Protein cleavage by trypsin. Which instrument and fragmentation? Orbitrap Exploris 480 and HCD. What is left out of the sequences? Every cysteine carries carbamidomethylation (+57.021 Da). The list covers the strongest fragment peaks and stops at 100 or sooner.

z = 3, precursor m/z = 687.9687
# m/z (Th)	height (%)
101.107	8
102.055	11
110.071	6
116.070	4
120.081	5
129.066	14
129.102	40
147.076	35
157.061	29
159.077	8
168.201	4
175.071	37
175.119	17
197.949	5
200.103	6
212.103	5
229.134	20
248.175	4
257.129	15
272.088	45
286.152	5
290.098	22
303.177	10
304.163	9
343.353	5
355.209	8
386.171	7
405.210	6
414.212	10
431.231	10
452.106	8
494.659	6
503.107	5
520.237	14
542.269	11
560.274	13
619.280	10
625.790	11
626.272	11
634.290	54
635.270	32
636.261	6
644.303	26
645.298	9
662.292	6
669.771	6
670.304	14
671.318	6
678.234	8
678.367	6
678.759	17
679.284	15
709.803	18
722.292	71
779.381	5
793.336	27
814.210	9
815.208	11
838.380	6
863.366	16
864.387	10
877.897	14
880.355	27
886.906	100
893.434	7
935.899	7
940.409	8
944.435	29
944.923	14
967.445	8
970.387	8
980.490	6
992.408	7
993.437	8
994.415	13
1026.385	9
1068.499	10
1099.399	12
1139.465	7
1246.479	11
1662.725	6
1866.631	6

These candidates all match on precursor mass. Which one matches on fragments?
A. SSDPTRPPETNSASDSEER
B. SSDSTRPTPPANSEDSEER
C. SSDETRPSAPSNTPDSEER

Option: A; peptide: SSDPTRPPETNSASDSEER. A count of matched b and y ions gives 17 for A, 9 for B and 8 for C.

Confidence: secure
Peaks accounted for: 102.055 immonium E; 147.076 a2; 157.061 b2-H2O; 159.077 internal-SA; 175.071 b2; 175.119 y1; 272.088 b3-H2O; 286.152 y2-H2O; 290.098 b3; 304.163 y2; 355.209 internal-PTR; 520.237 y4; 626.272 b12-H2O++; 635.270 y5; 644.303 b6; 662.292 b13-NH3++; 709.803 y13++; 722.292 y6; 793.336 y7; 838.380 y15++; 877.897 y16-H2O++; 880.355 y8; 886.906 y16++; 935.899 b18-NH3++; 944.435 y17++; 967.445 b9; 994.415 y9; 1068.499 b10